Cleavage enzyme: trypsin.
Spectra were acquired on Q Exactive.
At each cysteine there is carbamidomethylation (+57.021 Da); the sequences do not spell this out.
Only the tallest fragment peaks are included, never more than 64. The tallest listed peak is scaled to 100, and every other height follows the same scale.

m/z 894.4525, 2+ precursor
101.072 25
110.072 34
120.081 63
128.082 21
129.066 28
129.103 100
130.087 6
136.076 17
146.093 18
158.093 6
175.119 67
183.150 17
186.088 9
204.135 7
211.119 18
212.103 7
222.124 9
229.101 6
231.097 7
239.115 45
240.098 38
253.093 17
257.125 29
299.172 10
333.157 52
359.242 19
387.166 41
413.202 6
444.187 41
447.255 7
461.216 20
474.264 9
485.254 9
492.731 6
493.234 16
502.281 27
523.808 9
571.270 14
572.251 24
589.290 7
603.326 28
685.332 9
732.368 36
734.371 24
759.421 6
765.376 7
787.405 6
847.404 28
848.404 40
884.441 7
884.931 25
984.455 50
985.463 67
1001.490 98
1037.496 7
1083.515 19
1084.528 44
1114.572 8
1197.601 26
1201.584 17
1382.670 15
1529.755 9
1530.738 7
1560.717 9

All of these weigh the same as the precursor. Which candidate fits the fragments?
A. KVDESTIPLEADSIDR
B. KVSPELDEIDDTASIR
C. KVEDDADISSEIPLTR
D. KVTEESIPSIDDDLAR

D, peptide KVTEESIPSIDDDLAR. b and y ions matched to peaks: 2 for A, 2 for B, 2 for C and 9 for D.

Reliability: confident
Annotation: y9 at 1001.490 | y1 at 175.119 | y9-NH3 at 984.455 | y3 at 359.242 | y11 at 1201.584 | y5-H2O at 571.270 | y14 at 1560.717 | y4 at 474.264 | y10 at 1114.572 | y5 at 589.290 | b7 at 787.405 | a7 at 759.421 | y1-NH3 at 158.093 | y9-NH3(2+) at 492.731 | int. PSID at 413.202